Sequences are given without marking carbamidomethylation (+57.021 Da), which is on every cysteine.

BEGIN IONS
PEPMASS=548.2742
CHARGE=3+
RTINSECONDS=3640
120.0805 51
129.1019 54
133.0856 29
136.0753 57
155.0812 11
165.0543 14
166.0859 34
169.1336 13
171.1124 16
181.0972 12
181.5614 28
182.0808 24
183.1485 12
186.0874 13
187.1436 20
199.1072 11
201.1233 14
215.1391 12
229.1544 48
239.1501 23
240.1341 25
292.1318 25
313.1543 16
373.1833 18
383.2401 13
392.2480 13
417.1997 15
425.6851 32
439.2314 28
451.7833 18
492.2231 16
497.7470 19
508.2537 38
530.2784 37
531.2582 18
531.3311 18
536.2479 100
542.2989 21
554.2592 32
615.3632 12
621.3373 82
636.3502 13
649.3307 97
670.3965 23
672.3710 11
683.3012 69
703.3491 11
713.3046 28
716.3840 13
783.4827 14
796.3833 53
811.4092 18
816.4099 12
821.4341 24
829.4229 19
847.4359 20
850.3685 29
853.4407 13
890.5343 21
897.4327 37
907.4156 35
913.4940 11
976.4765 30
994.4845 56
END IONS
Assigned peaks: 136.0753 (immonium Y), 373.1833 (b3), 439.2314 (y3), 497.7470 (y8^2+), 508.2537 (a4), 536.2479 (b4), 554.2592 (y4), 621.3373 (a5), 649.3307 (b5), 683.3012 (y5), 796.3833 (y6), 829.4229 (b7-H2O), 847.4359 (b7), 897.4327 (y7), 976.4765 (y8-H2O), 994.4845 (y8)
Putative peptide: RDTYIPTIEDTYR (high)
Elemental formula: C72H111N19O25 | Theoretical neutral mass: 1641.7999 Da | Share of listed intensity explained: 43% | Backbone bonds with an ion: 8 of 12 | Source protein: GTP-binding protein Di-Ras1 (DIRAS1, O95057) | Organism: Homo sapiens | Neutral mass: 1641.801 Da | Cleavage: one end was not made by the enzyme

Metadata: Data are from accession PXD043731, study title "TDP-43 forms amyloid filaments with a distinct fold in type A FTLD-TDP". Sample source (organism): Homo sapiens. Sarkosyl-insoluble, pronase-treated TDP-43 filaments dissolved in HFIP, reduced, alkylated, chymotrypsin-digested, STAGE-tip fractionated; nanoLC C18 (HSS T3) on Orbitrap Eclipse, DDA HCD MS2. The digestion used chymotrypsin. The measurements used Orbitrap Eclipse as the mass spectrometer and HCD for fragmentation.